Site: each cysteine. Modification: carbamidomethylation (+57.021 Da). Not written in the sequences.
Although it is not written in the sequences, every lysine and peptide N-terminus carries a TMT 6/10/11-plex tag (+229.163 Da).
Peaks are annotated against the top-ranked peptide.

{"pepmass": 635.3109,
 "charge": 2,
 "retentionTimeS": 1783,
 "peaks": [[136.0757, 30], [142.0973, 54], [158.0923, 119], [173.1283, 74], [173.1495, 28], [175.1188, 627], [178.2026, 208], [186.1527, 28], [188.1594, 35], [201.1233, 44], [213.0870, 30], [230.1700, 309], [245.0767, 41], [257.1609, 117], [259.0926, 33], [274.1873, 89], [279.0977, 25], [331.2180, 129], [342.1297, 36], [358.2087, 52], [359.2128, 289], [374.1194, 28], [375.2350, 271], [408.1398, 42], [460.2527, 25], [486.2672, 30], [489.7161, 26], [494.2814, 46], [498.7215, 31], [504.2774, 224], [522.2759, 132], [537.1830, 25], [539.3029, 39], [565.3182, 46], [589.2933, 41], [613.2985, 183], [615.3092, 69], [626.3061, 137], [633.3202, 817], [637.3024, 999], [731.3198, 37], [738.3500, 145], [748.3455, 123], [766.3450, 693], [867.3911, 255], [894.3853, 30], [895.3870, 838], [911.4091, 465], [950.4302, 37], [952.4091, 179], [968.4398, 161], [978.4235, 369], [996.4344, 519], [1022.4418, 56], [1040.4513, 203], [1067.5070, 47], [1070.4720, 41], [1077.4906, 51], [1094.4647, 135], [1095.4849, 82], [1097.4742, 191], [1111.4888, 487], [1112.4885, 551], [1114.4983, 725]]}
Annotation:
175.1188  y(1) +R
274.1873  y(2) +V
375.2350  y(3) +T
504.2774  y(4) +E
633.3202  y(5) +E
748.3455  y(6) +D
911.4091  y(7) +Y
359.2128  b(1) +E
522.2759  b(2) +Y
637.3024  b(3) +D
766.3450  b(4) +E
895.3870  b(5) +E
996.4344  b(6) +T
158.0923  y(1)-17
257.1609  y(2)-17
358.2087  y(3)-17
486.2672  y(4)-18
615.3092  y(5)-18
731.3198  y(6)-17
894.3853  y(7)-17
978.4235  b(6)-18
1077.4906  b(7)-18
331.2180  a(1)
494.2814  a(2)
738.3500  a(4)
867.3911  a(5)
968.4398  a(6)
626.3061  prec-18^2+
173.1283  internal TV-28
201.1233  internal TV
245.0767  internal DE
259.0926  internal EE
279.0977  internal YD
374.1194  internal DEE
408.1398  internal YDE
537.1830  internal YDEE
136.0757  imm(Y)
230.1700  intact tag
ID: EYDEETVR
Assignment confidence: 99%
Formula: C51[13C]4H85N12[15N]O21
Theoretical neutral mass: 1268.6088 Da
Backbone bonds with an ion: 7 of 7
Protein's organism: Mus musculus
Measured neutral mass: 1268.607 Da
Residues whose order the peaks leave open: none

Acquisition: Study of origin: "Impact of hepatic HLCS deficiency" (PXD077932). In terms of species, the sample is from Mus musculus. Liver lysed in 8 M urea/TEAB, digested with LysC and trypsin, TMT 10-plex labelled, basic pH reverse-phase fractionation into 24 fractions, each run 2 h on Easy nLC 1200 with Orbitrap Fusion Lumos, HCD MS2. Peptides were generated by digestion with trypsin. These are HCD spectra acquired on Orbitrap Fusion Lumos.